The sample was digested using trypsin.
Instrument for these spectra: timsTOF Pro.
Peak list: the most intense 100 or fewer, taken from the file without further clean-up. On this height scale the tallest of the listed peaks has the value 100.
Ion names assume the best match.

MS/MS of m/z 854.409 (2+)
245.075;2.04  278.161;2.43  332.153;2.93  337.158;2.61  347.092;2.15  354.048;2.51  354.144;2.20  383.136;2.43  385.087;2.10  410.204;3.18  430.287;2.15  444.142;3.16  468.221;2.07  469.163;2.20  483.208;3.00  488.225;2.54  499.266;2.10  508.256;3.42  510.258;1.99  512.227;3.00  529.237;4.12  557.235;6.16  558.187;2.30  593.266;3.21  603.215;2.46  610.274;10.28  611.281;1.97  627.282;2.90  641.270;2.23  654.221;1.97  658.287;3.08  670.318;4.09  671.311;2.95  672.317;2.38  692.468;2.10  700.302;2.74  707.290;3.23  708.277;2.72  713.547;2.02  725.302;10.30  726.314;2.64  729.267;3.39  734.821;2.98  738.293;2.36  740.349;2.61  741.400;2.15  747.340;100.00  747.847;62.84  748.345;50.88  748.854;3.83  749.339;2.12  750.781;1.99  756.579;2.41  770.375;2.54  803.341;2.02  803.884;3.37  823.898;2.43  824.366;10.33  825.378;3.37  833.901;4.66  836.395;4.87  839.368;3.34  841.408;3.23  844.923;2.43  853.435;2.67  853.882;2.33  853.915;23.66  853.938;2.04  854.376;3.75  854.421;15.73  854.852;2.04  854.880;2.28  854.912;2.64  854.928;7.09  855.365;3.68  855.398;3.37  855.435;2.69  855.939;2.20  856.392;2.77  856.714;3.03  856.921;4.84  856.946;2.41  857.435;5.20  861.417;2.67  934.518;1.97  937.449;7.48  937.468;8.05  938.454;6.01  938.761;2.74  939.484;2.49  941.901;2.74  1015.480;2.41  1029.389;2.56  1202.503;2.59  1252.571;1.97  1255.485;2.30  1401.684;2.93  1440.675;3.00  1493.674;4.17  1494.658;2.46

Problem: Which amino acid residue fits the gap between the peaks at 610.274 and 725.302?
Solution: Measured gap 115.028 versus residue mass 115.027: a match to aspartate (D).

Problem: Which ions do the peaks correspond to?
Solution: 557.235 = PADC[Carbamidomethyl]I internal; 610.274 = y5; 611.281 = y5 isotope; 658.287 = b6; 670.318 = PADC[Carbamidomethyl]II internal; 707.290 = y6-H2O; 708.277 = y6-NH3; 725.302 = y6; 747.340 = y13^2+; 747.847 = y13^2+ isotope; 748.345 = y13^2+ 2nd isotope; 748.854 = y13^2+ 3rd isotope; 803.884 = y14^2+; 824.366 = y7; 937.468 = y8; 1493.674 = y13

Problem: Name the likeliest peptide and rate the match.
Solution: TIPADC[Carbamidomethyl]IIVDSDNFK
Probability: 0.99